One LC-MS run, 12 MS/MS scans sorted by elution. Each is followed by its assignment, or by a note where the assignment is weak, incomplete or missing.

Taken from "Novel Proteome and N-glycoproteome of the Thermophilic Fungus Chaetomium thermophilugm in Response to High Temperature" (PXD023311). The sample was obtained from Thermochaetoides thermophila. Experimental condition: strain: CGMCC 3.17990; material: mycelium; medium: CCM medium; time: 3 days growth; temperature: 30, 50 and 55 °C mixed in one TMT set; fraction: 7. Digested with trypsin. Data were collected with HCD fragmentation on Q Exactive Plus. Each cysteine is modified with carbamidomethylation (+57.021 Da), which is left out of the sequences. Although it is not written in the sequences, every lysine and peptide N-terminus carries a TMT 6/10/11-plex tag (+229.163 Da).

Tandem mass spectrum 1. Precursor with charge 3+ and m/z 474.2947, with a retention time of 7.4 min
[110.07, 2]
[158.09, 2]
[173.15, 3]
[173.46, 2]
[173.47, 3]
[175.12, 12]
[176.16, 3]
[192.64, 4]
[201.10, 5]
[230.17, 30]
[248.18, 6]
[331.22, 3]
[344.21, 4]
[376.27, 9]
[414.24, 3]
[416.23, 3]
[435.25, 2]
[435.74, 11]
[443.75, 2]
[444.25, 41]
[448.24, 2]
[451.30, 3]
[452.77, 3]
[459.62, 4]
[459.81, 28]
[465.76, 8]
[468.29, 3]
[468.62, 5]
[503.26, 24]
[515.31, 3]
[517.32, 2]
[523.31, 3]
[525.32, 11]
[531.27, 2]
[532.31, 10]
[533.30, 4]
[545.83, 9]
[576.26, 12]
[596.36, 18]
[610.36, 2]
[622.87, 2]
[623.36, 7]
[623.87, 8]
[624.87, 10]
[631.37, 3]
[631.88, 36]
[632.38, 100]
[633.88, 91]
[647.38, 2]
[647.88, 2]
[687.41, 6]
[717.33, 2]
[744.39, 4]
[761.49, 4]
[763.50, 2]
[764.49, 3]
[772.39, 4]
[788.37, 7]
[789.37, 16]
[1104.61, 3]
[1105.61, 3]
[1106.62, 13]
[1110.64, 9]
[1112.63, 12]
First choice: TGDQGKK
Estimated probability: 0.90
Residues whose order the peaks leave open: Q4-K6
Interpreted peaks:
intact tag 230.17
b1 331.22
y1 376.27
y4-17^2 451.30
y4^2 459.81
precursor-18^3 468.29
precursor-18^3 13C 468.62
b3 503.26
y5^2 517.32
b6^2 523.31
y6^2 545.83

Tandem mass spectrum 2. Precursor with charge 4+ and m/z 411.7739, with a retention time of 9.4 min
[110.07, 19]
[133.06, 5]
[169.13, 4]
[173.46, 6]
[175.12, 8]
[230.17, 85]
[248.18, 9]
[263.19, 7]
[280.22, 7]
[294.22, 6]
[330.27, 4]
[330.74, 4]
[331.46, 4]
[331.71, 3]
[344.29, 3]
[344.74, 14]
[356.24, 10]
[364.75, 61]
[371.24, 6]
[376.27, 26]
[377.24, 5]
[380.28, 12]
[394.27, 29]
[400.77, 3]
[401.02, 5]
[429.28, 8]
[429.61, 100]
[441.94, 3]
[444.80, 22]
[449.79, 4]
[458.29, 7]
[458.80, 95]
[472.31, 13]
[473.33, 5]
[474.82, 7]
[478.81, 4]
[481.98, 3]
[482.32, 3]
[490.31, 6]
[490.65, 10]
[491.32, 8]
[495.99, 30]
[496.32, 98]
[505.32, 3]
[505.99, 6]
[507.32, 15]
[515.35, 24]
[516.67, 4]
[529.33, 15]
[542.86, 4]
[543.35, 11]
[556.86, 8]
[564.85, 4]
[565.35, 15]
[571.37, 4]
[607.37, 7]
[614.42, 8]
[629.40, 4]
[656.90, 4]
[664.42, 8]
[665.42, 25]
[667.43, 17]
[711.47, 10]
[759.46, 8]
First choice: KTVEPVRK
Estimated probability: 0.99
Residues whose order the peaks leave open: none
Interpreted peaks:
intact tag 230.17
b1^2 294.22
b2^2 344.74
y4-17^2 356.24
y4^2 364.75
y1 376.27
b3^2 394.27
y5^2 429.28
b4-18^2 449.79
b4^2 458.80
y6^2 478.81
b5^2 507.32
y2-17 515.35
y7^2 529.33
b6^2 556.86
y3-17 614.42
y4-17 711.47

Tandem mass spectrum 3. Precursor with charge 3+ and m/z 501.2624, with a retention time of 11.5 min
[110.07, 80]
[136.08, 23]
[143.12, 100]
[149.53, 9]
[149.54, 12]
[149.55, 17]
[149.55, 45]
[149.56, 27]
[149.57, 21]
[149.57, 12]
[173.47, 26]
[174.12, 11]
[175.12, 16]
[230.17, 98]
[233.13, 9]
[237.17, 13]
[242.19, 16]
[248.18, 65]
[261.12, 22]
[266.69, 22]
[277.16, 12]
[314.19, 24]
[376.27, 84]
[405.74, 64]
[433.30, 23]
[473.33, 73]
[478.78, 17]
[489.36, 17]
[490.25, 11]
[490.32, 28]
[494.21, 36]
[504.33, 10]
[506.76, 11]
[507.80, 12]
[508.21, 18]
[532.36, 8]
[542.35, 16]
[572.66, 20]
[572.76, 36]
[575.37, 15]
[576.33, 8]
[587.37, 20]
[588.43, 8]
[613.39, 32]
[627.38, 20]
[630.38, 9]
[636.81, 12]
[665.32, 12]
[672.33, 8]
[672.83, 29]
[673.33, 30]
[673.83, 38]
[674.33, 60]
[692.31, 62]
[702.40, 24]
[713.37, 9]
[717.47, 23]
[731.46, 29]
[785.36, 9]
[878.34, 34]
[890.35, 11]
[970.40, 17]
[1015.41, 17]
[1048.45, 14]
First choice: MESDYDRK
Estimated probability: 0.95
Residues whose order the peaks leave open: M1-E2, S3-D4, Y5-D6
Interpreted peaks:
imm. Y 136.08
intact tag 230.17
y2^2 266.69
y1 376.27
y4^2 405.74
b2 490.25
y6^2 506.76
y3-17 630.38
b4 692.31
b6 970.40

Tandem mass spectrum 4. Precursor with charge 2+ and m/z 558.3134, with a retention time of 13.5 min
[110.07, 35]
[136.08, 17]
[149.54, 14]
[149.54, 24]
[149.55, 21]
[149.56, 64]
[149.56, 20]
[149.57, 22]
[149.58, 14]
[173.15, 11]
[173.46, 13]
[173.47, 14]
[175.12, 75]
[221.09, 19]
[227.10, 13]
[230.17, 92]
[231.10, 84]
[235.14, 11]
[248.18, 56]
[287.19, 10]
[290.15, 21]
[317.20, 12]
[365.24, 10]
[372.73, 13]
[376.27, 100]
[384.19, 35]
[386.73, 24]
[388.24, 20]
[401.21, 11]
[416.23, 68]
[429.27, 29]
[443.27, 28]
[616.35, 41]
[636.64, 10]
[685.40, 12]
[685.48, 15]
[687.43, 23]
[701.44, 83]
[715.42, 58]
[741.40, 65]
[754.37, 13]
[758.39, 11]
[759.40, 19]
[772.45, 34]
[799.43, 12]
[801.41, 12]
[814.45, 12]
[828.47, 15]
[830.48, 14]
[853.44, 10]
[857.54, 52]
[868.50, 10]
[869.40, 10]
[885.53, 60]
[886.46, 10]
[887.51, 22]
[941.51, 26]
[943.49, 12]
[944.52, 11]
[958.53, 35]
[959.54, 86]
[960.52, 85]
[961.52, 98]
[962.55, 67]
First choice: TVADVEPR
Estimated probability: 0.55
Also possible: TVADVPER, 0.35
The order of two neighbouring residues is in doubt.
Interpreted peaks (best match):
y1 175.12
intact tag 230.17
y3-17 384.19
y3 401.21
b4 616.35
a5 687.43
b5 715.42
b7 941.51

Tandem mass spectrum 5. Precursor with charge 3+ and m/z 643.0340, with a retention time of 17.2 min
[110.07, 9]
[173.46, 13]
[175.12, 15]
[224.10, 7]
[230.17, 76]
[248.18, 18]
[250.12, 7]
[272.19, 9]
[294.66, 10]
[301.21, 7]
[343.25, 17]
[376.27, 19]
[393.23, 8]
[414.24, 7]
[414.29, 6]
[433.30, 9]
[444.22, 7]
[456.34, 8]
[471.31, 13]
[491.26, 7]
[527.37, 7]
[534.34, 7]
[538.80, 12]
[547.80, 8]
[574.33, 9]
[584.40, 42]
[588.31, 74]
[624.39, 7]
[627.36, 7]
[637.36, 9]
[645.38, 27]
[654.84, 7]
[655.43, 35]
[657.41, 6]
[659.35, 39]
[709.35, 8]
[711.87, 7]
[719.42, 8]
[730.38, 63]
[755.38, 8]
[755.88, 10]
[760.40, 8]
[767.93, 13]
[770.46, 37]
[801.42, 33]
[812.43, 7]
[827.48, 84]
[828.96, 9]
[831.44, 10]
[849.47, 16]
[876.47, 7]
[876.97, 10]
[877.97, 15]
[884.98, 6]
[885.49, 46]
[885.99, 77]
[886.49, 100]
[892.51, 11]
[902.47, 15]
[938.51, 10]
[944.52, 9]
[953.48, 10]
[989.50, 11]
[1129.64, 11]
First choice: YGLNQMKEEK
Estimated probability: 0.60
Interpreted peaks:
intact tag 230.17
y1 376.27
b1 393.23
precursor-17^3 637.36
y9^2 767.93

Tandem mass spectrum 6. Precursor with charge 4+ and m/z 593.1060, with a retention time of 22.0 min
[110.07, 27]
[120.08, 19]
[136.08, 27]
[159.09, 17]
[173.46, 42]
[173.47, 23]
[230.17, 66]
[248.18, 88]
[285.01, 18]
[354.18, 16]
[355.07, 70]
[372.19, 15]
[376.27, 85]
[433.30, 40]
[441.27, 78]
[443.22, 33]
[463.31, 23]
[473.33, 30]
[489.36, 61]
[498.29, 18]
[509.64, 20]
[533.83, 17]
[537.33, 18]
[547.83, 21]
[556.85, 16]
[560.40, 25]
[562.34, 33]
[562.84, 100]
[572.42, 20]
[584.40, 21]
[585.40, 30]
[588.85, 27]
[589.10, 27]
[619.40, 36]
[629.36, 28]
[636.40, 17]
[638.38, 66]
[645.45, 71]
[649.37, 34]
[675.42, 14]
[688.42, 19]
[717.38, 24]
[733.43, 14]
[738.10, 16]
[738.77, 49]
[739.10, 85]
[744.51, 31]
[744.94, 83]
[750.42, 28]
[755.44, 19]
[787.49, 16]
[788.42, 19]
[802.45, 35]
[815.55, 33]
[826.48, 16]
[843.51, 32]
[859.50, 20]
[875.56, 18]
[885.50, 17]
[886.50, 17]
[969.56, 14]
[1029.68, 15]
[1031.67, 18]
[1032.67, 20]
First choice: RPAVLDNVYIRPALEGK
Estimated probability: 0.99
Residues whose order the peaks leave open: R1-L5, I10-R11, P12-A13
Interpreted peaks:
imm. Y 136.08
intact tag 230.17
y1 376.27
y2 433.30
b6^2 441.27
b7^2 498.29
b11^3 509.64
b3-17 537.33
b8^2 547.83
y8^2 556.85
y3 562.34
precursor-17^4 588.85
precursor-17^4 13C 589.10
b9^2 629.36
b4-17 636.40
y9^2 638.38
y4 675.42
y11^2 744.94
b11-17^2 755.44
y12^2 802.45
y6-17 826.48
y6 843.51

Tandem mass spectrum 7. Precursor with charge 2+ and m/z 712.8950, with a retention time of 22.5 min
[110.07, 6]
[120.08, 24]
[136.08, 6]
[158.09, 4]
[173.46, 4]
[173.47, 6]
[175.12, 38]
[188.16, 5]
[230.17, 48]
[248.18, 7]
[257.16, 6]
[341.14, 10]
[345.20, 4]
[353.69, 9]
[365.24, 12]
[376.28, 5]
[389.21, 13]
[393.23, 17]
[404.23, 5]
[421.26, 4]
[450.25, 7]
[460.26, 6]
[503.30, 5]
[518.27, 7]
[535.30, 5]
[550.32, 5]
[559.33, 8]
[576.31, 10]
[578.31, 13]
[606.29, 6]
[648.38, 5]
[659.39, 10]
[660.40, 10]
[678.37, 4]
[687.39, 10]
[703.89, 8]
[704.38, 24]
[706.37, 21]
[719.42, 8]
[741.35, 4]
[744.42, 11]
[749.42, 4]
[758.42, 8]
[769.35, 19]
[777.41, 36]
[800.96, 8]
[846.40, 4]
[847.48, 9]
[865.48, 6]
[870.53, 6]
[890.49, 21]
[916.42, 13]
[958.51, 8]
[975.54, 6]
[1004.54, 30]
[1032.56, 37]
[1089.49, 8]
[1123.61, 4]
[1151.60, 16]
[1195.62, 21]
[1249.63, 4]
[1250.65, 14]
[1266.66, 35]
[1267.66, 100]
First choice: YGQQALNFVR
Estimated probability: 0.99
Residues whose order the peaks leave open: none
Interpreted peaks:
imm. F 120.08
imm. Y 136.08
y1-17 158.09
y1 175.12
intact tag 230.17
y2-17 257.16
a1 365.24
b1 393.23
y3-17 404.23
y3 421.26
b2 450.25
y4-17 518.27
y4 535.30
a3 550.32
b3 578.31
y5 648.38
a4 678.37
precursor-18^2 703.89
precursor-17^2 704.38
b4 706.37
y6 719.42
a5 749.42
b5 777.41
y7 847.48
b6 890.49
y8-17 958.51
y8 975.54
b7 1004.54
y9 1032.56
a8 1123.61
b8 1151.60

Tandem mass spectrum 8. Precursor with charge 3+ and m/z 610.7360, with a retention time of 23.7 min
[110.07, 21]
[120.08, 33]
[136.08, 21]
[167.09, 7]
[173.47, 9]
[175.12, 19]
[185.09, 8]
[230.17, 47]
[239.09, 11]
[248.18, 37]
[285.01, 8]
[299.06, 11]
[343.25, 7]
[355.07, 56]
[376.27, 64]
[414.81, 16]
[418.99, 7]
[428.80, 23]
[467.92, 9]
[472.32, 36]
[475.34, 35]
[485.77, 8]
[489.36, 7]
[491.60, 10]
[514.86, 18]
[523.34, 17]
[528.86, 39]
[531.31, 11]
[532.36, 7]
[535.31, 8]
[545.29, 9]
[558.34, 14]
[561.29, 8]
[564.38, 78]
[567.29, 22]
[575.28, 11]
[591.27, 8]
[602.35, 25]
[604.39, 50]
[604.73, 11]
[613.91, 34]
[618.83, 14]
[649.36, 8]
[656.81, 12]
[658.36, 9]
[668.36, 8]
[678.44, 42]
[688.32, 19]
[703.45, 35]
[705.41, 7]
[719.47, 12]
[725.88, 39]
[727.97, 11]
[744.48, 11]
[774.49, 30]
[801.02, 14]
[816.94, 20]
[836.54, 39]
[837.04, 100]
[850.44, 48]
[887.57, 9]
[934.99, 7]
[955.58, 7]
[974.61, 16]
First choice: LKGVSLAVEVK
Estimated probability: 0.99
Residues whose order the peaks leave open: K2-V4
Interpreted peaks:
intact tag 230.17
b1 343.25
y1 376.27
b4^2 428.80
b5^2 472.32
y2 475.34
b6^2 528.86
b7^2 564.38
y3 604.39
precursor-18^3 604.73
b8^2 613.91
b9^2 678.44
y4 703.45
b10^2 727.97
y10^2 744.48
y5 774.49
y6 887.57
y7 974.61

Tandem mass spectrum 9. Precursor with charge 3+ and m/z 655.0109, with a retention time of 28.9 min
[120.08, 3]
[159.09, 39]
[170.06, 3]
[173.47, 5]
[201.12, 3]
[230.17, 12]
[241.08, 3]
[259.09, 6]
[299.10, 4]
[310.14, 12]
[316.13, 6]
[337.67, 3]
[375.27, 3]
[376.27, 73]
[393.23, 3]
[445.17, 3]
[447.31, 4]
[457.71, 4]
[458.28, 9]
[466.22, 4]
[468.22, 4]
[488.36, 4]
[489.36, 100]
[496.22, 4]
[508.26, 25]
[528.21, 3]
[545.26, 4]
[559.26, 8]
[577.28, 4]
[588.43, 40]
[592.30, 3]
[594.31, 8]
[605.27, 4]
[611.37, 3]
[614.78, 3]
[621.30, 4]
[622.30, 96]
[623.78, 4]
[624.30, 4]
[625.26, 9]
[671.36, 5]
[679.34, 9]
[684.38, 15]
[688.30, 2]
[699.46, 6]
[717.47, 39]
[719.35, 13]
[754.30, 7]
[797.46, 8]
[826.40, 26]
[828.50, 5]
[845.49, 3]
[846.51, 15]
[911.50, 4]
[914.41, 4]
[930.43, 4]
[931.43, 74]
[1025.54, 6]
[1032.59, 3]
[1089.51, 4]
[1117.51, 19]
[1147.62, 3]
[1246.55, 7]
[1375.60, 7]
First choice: YDNPPDWEEVIK
Estimated probability: 0.99
Residues whose order the peaks leave open: none
Interpreted peaks:
imm. W 159.09
intact tag 230.17
int. EE-18 241.08
int. EE 259.09
int. PPD 310.14
int. WE 316.13
y1 376.27
b1 393.23
int. WEE 445.17
y2 489.36
int. PPDW 496.22
b2 508.26
int. PDWE 528.21
y3 588.43
a3 594.31
b3-17 605.27
b3 622.30
int. PPDWE 625.26
y9^2 671.36
y4-18 699.46
y4 717.47
b4 719.35
int. PPDWEE 754.30
y5-18 828.50
y5 846.51
b6-17 914.41
b6 931.43
y6 1032.59
b7 1117.51
y7 1147.62
b8 1246.55
b9 1375.60
Likely interfering peptide: EVPELNNIFSTTSQR, 3+, precursor 655.35. Ions: b2 458.28, y5 592.30, y6 679.34, b4 684.38, b5 797.46, y7 826.40, b6 911.50, b7 1025.54

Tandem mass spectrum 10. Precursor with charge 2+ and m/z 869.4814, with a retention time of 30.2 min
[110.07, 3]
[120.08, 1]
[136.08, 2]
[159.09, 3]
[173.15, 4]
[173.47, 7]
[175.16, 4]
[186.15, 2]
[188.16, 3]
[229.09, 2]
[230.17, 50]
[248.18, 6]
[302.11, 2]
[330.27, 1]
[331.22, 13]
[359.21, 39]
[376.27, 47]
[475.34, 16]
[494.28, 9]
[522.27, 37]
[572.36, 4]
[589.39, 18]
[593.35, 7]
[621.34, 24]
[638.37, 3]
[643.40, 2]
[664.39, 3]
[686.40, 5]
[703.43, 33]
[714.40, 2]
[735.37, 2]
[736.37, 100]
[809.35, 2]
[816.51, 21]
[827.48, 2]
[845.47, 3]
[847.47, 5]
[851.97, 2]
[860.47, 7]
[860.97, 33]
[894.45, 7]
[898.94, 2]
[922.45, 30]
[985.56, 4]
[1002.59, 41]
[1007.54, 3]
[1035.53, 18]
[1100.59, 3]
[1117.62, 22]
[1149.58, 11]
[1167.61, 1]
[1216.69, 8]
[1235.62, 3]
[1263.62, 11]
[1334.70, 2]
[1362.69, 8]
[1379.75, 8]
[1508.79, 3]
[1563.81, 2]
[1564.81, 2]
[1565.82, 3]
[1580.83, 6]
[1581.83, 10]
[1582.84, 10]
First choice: EYVDWLNNVK
Estimated probability: 0.99
Residues whose order the peaks leave open: none
Interpreted peaks:
imm. Y 136.08
imm. W 159.09
int. NN 229.09
intact tag 230.17
int. DW 302.11
a1 331.22
b1 359.21
y1 376.27
y2 475.34
a2 494.28
b2 522.27
y3-17 572.36
y3 589.39
a3 593.35
b3 621.34
y4-17 686.40
y4 703.43
b4 736.37
y5 816.51
precursor-18^2 860.47
precursor-17^2 860.97
a5 894.45
b5 922.45
y6-17 985.56
y6 1002.59
a6 1007.54
b6 1035.53
y7-17 1100.59
y7 1117.62
b7 1149.58
y8 1216.69
a8 1235.62
b8 1263.62
a9 1334.70
b9 1362.69
y9 1379.75

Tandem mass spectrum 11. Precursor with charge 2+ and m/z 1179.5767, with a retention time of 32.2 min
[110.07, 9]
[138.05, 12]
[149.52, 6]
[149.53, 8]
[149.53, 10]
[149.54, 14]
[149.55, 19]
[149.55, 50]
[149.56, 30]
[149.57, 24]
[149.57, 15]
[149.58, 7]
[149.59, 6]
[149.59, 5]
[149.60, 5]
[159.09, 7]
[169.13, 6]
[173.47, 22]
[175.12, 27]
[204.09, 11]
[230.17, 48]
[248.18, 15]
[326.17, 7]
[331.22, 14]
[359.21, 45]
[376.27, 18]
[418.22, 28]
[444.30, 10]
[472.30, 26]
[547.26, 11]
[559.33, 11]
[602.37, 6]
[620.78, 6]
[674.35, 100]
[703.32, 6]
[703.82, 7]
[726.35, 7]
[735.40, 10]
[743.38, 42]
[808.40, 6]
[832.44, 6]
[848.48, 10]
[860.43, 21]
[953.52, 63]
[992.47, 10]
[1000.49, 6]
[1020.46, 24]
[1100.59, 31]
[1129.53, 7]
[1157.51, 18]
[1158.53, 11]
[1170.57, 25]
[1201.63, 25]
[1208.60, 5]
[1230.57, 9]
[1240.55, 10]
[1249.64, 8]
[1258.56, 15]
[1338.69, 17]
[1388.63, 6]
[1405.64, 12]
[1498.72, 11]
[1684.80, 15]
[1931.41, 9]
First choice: EISDWCHTFPLPVEGWR
Estimated probability: 0.99
Residues whose order the peaks leave open: P10-L11, P12-V13, G15-W16
Interpreted peaks:
imm. H 110.07
imm. W 159.09
y1 175.12
intact tag 230.17
int. PVE 326.17
a1 331.22
b1 359.21
y3 418.22
a2 444.30
b2 472.30
y4 547.26
b3 559.33
b8-18^2 620.78
b4 674.35
b9^2 703.32
b9^2 13C 703.82
y6-17 726.35
y6 743.38
b11^2 808.40
a5 832.44
b5 860.43
y8 953.52
a6 992.47
b6 1020.46
y9 1100.59
precursor-18^2 1170.57
y10 1201.63
b8-18 1240.55
y11 1338.69
b9 1405.64
y12 1498.72
y13 1684.80

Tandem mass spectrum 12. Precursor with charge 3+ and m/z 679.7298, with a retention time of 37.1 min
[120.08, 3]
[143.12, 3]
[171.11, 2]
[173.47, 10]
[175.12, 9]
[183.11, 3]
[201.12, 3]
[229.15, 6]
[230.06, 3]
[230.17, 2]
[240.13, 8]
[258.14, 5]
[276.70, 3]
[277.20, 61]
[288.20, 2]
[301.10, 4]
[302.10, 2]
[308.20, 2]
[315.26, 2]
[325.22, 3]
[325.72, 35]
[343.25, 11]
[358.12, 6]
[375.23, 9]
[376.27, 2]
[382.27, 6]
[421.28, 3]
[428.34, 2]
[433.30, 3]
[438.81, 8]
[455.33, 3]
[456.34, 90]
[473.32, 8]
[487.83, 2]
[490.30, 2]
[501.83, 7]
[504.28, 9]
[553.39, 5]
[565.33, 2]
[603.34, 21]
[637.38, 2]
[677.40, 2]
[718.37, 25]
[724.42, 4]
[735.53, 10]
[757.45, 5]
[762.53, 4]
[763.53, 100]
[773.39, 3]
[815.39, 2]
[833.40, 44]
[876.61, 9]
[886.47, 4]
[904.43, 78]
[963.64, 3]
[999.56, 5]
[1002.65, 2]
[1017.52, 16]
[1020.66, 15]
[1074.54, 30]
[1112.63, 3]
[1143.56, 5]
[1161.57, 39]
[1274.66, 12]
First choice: IIPPILSGLADDVESIR
Estimated probability: 0.99
Residues whose order the peaks leave open: P4-I5
Interpreted peaks:
int. GL-28 143.12
int. GL 171.11
y1 175.12
int. LS-18 183.11
int. LS 201.12
intact tag 230.17
int. LSG-18 240.13
int. LSG 258.14
y2 288.20
int. ADD 302.10
int. IPP 308.20
a1 315.26
b1 343.25
y3 375.23
int. IPPI 421.28
a2 428.34
b2 456.34
y4 504.28
b3 553.39
int. PPILSG 565.33
y5 603.34
y6 718.37
a5 735.53
b5 763.53
y7-18 815.39
y7 833.40
b6 876.61
y8 904.43
b7 963.64
b8-18 1002.65
y9 1017.52
b8 1020.66
y10 1074.54
y11-18 1143.56
y11 1161.57
y12 1274.66